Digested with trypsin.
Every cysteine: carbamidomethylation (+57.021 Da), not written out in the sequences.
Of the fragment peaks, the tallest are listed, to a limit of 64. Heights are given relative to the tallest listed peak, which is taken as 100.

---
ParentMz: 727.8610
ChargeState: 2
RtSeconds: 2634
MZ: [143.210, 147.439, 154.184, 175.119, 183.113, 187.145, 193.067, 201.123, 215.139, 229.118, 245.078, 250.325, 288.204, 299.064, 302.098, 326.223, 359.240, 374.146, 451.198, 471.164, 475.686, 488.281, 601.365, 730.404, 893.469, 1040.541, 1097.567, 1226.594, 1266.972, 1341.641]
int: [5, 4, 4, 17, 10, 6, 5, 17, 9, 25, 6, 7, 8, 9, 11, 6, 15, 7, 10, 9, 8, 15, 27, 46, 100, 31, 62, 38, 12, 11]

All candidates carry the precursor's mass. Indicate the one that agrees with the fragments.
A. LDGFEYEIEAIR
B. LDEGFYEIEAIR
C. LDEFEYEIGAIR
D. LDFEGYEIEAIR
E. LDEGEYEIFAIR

B (LDEGFYEIEAIR). Matching the b and y ions to the spectrum gives 10 for A, 12 for B, 7 for C, 10 for D and 8 for E.

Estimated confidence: high
Marked peaks:
893.47: y7
1097.57: y9
730.40: y6
1226.59: y10
1040.54: y8
601.37: y5
229.12: b2
175.12: y1
201.12: a2
359.24: y3
488.28: y4
1341.64: y11
302.10: internal DEG
288.20: y2
245.08: internal DE